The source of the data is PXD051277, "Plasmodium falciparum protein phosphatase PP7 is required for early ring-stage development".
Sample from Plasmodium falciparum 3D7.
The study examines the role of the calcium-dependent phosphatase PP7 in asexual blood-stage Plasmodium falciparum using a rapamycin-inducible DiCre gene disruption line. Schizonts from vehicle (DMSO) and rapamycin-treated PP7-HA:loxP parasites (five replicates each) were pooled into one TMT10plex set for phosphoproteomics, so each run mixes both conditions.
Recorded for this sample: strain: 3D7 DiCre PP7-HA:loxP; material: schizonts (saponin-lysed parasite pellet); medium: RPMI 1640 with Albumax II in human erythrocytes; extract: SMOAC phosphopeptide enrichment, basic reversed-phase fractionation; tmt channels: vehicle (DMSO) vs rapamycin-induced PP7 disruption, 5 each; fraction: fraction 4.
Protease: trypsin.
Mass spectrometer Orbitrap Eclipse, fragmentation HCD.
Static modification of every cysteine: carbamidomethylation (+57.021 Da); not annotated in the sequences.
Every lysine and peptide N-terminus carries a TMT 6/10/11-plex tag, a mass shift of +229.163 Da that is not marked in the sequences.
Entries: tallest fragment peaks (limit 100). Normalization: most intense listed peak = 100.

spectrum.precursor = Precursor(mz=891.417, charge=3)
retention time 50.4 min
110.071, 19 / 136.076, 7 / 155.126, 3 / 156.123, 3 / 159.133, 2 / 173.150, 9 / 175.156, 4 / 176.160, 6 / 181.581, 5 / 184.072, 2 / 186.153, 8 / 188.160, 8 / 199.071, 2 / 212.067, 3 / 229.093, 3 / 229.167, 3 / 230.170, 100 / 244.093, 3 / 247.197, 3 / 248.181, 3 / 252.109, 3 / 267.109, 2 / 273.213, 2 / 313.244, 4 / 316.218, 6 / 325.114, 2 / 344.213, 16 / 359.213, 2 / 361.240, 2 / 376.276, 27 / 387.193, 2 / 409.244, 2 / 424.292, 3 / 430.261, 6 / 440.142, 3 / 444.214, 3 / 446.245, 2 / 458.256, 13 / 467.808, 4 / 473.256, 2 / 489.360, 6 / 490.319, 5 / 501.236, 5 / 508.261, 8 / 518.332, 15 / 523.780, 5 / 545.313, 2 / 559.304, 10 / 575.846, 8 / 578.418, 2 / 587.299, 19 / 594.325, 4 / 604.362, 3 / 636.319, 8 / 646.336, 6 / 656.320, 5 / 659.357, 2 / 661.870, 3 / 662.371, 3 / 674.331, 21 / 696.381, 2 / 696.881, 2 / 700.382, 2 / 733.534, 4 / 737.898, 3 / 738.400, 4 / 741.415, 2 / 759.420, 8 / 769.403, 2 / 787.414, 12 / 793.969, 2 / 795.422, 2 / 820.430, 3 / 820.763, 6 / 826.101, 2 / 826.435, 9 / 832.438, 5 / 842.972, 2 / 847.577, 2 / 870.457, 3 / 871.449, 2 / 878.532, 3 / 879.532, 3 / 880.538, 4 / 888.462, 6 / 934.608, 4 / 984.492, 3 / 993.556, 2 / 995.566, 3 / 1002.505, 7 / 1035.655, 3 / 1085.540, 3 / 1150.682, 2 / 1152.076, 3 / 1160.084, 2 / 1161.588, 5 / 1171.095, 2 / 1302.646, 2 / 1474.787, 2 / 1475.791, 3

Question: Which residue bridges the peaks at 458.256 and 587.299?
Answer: The separation is 129.043, consistent with glutamate (E) at residue mass 129.043.

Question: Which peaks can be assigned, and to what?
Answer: 230.170 is tag ion, 376.276 is y1, 674.331 is b4, 587.299 is b3, 344.213 is b1, 518.332 is y5++, 458.256 is b2, 787.414 is b5, 559.304 is a3, 759.420 is a5, 575.846 is y6++, 1002.505 is b7, 888.462 is b6, 646.336 is a4, 316.218 is a1, 430.261 is a2, 656.320 is b4-H2O, 467.808 is y4++, 733.534 is y2, 934.608 is y4, 870.457 is b6-H2O, 1085.540 is b8-H3PO4, 662.371 is y8++ M+1, 1035.655 is y5, 984.492 is b7-H2O, 661.870 is y8++, 424.292 is y3++, 847.577 is y3, 696.881 is y9-H3PO4++ M+1, 696.381 is y9-H3PO4++, 769.403 is b5-H2O, 1150.682 is y6

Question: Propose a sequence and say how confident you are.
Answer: NNESLTNT[+79.9663]S[+79.9663]GDDTSNKK
P(correct): 99%

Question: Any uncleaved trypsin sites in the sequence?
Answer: 1, after K16.

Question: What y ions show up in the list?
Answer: y1, y2, y3, y4, y5, y6 and y8.

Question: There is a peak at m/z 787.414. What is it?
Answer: Ion b5 is the peak at m/z 787.414: the first 5 residues (NNESL), charge 1+.